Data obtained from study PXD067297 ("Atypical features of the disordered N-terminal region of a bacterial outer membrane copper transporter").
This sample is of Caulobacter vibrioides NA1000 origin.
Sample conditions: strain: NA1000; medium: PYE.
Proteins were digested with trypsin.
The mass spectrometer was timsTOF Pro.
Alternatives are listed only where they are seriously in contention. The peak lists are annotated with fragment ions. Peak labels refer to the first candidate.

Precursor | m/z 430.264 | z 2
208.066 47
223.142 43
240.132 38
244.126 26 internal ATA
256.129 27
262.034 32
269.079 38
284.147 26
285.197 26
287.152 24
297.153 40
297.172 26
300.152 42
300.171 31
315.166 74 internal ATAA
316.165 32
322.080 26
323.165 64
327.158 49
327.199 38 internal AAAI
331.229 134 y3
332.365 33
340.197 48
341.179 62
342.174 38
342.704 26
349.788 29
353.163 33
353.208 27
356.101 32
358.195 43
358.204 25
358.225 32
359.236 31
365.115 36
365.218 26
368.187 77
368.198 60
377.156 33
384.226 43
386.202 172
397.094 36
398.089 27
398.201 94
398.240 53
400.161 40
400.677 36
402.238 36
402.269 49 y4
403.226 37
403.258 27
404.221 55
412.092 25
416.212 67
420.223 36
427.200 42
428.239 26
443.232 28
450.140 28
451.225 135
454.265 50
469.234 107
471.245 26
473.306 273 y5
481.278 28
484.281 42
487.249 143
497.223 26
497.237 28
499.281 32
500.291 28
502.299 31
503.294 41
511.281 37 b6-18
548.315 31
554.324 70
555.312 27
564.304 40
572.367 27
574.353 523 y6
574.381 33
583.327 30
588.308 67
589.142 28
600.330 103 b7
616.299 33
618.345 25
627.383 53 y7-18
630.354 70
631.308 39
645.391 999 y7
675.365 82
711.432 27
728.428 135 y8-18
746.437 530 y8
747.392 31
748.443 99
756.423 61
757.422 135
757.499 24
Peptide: LTATAAAIK - 0.99
PTMs: none | Chemical formula: C38H70N10O12 | Theoretical neutral mass: 858.5175 Da | Intensity explained: 43% | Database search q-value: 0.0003 | Taxon: Caulobacter vibrioides | Measured neutral mass: 858.513 Da | Order not shown by the fragments: I8-K9